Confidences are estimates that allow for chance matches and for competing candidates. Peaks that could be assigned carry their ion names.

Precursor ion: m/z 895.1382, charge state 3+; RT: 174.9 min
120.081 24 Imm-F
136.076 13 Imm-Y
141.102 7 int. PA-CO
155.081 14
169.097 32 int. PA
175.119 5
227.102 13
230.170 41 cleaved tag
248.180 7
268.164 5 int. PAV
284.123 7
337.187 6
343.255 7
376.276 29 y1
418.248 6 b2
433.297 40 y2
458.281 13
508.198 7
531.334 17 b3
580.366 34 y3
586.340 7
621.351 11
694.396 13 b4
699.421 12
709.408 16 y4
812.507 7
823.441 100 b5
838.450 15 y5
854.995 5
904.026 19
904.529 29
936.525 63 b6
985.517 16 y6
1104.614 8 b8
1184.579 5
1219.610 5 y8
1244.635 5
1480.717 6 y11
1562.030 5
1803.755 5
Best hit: (tmt)-TSLYEIPAVSSSSFFEEFGK(tmt) 99%
PTMs: a TMT 6/10/11-plex tag on the N-terminus and a TMT 6/10/11-plex tag on K20
Chemical formula: C119[13C]8H189N23[15N]2O38
Error: +3.5 ppm
Bond coverage: 14 of 19
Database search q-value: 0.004
Source protein: Inhibitor of Bruton tyrosine kinase (IBTK, Q9P2D0)
Order not shown by the fragments: T1-S2, P7-A8, S13-F14

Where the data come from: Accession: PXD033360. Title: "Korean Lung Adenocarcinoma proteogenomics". The sample under study is from Homo sapiens. Proteolytic enzyme: trypsin. These are HCD spectra acquired on Q Exactive.